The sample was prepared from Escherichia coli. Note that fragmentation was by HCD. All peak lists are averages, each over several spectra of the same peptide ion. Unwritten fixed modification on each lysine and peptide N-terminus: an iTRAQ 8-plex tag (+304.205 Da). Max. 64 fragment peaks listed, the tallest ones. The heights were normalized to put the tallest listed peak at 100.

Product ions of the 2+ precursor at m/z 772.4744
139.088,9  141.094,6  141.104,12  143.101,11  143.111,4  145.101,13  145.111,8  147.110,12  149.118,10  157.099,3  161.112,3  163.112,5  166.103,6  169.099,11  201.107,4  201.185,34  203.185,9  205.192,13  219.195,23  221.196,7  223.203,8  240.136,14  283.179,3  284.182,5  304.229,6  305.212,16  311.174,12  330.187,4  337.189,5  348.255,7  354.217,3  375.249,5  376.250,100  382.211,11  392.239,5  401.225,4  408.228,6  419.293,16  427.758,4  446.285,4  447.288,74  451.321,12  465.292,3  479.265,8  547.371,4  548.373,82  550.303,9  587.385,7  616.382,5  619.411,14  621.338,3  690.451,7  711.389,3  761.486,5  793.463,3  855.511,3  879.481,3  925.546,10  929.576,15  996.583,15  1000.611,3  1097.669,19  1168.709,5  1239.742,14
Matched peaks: 451.321 [y1 +K]; 548.373 [y2 +P]; 619.411 [y3 +A]; 690.451 [y4 +A]; 761.486 [y5 +A]; 929.576 [y7 +PA]; 465.292 [y7++]; 1000.611 [y8 +A]; 1097.669 [y9 +P]; 1168.709 [y10 +A]; 376.250 [b1 +A]; 447.288 [b2 +A]; 925.546 [b8]; 996.583 [b9 +A]; 348.255 [a1]; 419.293 [a2]; 141.104 [internal-AP-CO]; 169.099 [internal-AP]; 240.136 [internal-APA]; 311.174 [internal-APAA]; 337.189 [internal-APAP]; 382.211 [internal-PAAAA]; 408.228 [internal-PAPAA]; 479.265 [internal-PAPAAA]; 305.212 [tag ion]
Rank 1: AAPAPAAAAPK (confident)
PTMs: only the fixed ones; Calculated mass: 1542.9343 Da; Share of listed intensity explained: 63%